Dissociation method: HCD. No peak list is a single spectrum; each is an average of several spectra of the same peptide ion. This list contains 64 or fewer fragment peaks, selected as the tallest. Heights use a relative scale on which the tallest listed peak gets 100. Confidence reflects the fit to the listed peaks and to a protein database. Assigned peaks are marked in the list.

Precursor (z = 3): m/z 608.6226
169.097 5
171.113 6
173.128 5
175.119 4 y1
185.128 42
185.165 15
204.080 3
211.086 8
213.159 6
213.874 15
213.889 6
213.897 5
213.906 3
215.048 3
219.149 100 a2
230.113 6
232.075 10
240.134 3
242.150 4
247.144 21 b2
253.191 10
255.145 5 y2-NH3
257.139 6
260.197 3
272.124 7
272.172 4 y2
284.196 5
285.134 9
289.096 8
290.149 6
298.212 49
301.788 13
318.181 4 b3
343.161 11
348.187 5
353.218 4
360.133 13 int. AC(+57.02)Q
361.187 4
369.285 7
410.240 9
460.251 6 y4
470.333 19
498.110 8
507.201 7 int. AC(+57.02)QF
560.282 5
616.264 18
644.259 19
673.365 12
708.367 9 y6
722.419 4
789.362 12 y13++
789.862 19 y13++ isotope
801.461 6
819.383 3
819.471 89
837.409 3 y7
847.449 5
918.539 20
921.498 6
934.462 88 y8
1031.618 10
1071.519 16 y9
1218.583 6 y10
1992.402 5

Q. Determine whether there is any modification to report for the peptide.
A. Yes. What should be reported: carbamidomethylation on C4.

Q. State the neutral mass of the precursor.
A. That works out to 1822.846 Da: (m/z − 1.00728) × 3.

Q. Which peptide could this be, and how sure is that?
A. FVAC(+57.02)QFHPEFTSTPR, probability 99%

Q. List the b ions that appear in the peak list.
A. b2 and b3.

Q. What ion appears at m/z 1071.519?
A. m/z 1071.519 represents y9, namely the last 9 residues (HPEFTSTPR), charge 1+.